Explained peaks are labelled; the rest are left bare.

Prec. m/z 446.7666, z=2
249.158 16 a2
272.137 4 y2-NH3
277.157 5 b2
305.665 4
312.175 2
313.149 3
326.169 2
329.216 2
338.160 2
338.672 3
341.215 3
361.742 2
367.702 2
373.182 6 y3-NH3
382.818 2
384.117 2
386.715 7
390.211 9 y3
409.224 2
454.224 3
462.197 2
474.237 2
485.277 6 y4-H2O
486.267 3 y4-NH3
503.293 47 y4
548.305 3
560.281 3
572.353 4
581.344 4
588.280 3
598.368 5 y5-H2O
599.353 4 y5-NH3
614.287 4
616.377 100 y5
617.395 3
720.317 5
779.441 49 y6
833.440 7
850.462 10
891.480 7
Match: IYLLTNR, probability 98%
Molecular formula: C41H69N11O11
Monoisotopic mass: 891.5178 Da
Share of listed intensity explained: 72%
Bonds covered: 4 of 6
From protein: MarR-family HTH transcriptional regulator / N-acyltransferase (CCNA_03989, A0A0H3J4B5)
Location: 273-279
Protein's organism: Caulobacter vibrioides
Measured neutral mass: 891.519 Da
Order not shown by the fragments: T5-R7

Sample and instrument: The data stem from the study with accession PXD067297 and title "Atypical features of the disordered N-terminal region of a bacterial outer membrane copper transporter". Species of origin: Caulobacter vibrioides NA1000. Experimental condition: strain: NA1000; medium: PYE. Digested with trypsin. Spectrometer: timsTOF Pro.